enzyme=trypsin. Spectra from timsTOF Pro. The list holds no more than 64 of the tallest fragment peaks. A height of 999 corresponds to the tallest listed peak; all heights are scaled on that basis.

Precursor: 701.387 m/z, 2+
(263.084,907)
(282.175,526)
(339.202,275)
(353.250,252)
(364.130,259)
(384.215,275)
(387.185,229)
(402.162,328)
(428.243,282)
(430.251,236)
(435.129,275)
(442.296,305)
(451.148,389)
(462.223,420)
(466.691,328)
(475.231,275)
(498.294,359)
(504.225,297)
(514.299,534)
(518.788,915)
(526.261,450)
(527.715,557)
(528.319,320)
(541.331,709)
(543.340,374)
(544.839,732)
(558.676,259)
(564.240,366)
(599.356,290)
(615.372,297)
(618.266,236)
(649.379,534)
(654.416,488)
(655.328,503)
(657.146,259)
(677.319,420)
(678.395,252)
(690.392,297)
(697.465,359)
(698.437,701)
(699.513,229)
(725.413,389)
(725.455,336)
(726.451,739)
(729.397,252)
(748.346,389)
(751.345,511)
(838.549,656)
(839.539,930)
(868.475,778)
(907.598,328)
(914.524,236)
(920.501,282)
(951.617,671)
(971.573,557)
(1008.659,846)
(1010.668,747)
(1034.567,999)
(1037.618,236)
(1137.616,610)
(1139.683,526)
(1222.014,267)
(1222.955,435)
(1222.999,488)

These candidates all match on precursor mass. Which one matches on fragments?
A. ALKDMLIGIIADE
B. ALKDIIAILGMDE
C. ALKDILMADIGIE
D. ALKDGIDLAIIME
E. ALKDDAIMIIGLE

Final answer: B, ALKDIIAILGMDE. Matched b and y ions per candidate: 3 for A, 13 for B, 4 for C, 1 for D and 1 for E.

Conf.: confident, 99%
Fragment matches: {"y2": 263.08, "b10": 1008.66, "b5": 541.33, "b9": 951.62, "b8": 838.55, "b11": 1139.68, "b6": 654.42, "y6": 677.32, "y4": 451.15, "y7": 748.35, "y5": 564.24, "b7": 725.46, "b4": 428.24}